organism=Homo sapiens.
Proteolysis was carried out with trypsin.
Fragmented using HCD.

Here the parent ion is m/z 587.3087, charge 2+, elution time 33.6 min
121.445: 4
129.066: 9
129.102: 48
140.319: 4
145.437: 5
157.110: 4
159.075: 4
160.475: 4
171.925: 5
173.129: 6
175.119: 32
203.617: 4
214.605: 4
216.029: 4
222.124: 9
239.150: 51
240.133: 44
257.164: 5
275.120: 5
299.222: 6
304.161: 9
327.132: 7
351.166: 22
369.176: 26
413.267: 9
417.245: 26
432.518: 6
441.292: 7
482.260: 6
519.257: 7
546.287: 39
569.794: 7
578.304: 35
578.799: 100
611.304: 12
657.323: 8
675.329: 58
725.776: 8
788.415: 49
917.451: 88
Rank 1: QKELEELER
ID confidence: very high, 99%
Molecular formula: C49H84N14O19
Bond coverage: 7 of 8
Species: Homo sapiens
Precursor neutral mass: 1172.603 Da
Matched peaks: {"578.799": "p-NH3++", "917.451": "y7+", "675.329": "y5+", "239.150": "b2-H2O+", "788.415": "y6+", "240.133": "b2-NH3+", "546.287": "y4+", "578.304": "p-H2O++", "175.119": "y1+", "417.245": "y3+", "369.176": "b3-NH3+", "611.304": "b5-NH3+", "304.161": "y2+", "657.323": "y5-H2O+", "482.260": "b4-NH3+", "157.110": "y1-H2O+"}